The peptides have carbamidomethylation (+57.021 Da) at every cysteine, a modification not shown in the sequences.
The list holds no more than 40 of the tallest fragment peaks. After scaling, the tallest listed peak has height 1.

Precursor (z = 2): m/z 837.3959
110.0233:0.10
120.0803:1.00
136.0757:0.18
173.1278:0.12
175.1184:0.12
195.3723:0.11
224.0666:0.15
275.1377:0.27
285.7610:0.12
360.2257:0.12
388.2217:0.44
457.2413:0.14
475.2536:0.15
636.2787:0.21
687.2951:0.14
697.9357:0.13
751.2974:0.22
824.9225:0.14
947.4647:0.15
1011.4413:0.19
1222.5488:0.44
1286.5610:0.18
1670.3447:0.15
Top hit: (fo)-VFISSTFLDM(ox)QGER
Confidence: 90%
Alternatives: nothing close
Mods: formylation on the N-terminus and oxidation on M10
Chemical formula: C73H112N18O25S
Precursor mass error: +0.3 ppm
Backbone bonds with an ion: 6 of 13
Source protein: WD40 repeat-containing protein (DDB_G0293070, Q54CB5)
Location: 703-716
Residues the ladder does not order: V1-F2, S5-L8, M10-E13
Peaks accounted for: 120.08 -> F immonium; 388.22 -> b3; 275.14 -> b2; 751.30 -> y6; 636.28 -> y5; 1286.56 -> y11; 475.25 -> b4; 457.24 -> b4-H2O; 360.23 -> a3; 175.12 -> y1

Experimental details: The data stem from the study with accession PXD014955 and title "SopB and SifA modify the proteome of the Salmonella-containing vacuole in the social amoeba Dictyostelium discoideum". The study's record names Dictyostelium discoideum and Salmonella enterica subsp. enterica serovar Typhimurium str. 14028S. Sample details: fraction: gel slice 2. Protein digestion was performed with trypsin. Peptides were fragmented with HCD and the spectra were recorded on Q Exactive.